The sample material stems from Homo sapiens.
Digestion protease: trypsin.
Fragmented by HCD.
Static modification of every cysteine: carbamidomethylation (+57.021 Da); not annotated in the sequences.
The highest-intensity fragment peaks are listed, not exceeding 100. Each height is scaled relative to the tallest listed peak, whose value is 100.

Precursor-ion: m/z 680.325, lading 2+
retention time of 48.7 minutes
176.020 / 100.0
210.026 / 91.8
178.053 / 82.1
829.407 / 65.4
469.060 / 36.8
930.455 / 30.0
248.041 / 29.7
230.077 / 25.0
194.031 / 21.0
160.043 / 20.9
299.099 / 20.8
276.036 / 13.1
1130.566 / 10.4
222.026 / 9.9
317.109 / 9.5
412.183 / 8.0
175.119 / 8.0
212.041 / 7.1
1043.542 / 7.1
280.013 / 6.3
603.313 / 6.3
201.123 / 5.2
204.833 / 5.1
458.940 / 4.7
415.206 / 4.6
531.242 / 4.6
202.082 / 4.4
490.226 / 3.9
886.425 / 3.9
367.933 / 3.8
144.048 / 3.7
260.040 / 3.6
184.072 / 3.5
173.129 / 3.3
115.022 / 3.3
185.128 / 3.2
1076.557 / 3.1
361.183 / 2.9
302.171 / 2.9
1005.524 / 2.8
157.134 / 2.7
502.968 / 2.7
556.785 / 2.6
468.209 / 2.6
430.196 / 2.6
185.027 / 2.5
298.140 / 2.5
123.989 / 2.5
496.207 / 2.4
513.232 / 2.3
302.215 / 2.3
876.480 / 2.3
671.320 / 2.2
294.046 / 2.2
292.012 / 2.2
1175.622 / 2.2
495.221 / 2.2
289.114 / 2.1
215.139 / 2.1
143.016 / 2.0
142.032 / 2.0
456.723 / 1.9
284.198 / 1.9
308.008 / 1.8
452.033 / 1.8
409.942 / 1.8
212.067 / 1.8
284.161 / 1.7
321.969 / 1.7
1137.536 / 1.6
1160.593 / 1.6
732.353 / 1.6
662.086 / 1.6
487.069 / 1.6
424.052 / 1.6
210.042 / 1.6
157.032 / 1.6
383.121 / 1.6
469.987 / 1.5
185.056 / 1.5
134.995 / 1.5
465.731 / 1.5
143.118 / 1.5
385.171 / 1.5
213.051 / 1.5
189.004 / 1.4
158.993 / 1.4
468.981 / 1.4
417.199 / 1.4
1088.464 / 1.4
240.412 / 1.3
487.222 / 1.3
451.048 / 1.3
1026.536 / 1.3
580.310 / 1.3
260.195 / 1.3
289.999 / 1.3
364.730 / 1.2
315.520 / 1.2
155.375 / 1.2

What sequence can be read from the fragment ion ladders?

Precursor record: m/z 680.325 | charge 2+ | neutral mass 1358.635 Da.

y ladder from the C-terminus, baseline water + proton = 19.018:
y1 175.119: +156.101 = R
y(n) 361.183: +186.064 = a gap that may be W, or A + D, or E + G (this step gives no order)
y(n) 490.226: +129.043 = E
y(n) 603.313: +113.087 = L/I
y(n) 732.353: +129.040 = E
y(n) 829.407: +97.054 = P
y(n) 930.455: +101.048 = T
y(n) 1043.542: +113.087 = L/I
y(n) 1130.566: +87.024 = S
From the last y ion up to MH+: 229.08 = a gap that may be D + N (this step gives no order)

Start at 1.007 (a proton) and follow the b series from the N-terminus:
b2 230.077: +229.070 = a gap that may be D + N (this step gives no order)
b3 317.109: +87.032 = S
b4 430.196: +113.087 = L/I
b5 531.242: +101.046 = T

Result: <229.070>SLTPELE<186.064>R, incomplete where a mass is shown. Any L could be I.

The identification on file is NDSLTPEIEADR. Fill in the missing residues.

The gap of 229.070 is ND, calculated 229.070.
The gap of 186.064 is AD, calculated 186.064.
The whole peptide comes to 1358.631 Da, against 1358.635 measured.

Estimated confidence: almost certain
What each peak is:
  175.119 y1
  202.082 a2
  212.067 b2-H2O
  213.051 b2-NH3
  230.077 b2
  284.161 internal SLT-H2O
  289.114 a3
  299.099 b3-H2O
  302.171 internal SLT
  317.109 b3
  361.183 y3
  412.183 b4-H2O
  415.206 y7++
  417.199 internal DSLT
  430.196 b4
  456.723 y8-H2O++
  465.731 y8++
  490.226 y4
  513.232 b5-H2O
  531.242 b5
  556.785 y10-H2O++
  603.313 y5
  671.320 parent-H2O++
  732.353 y6
  829.407 y7
  930.455 y8
  1043.542 y9
  1130.566 y10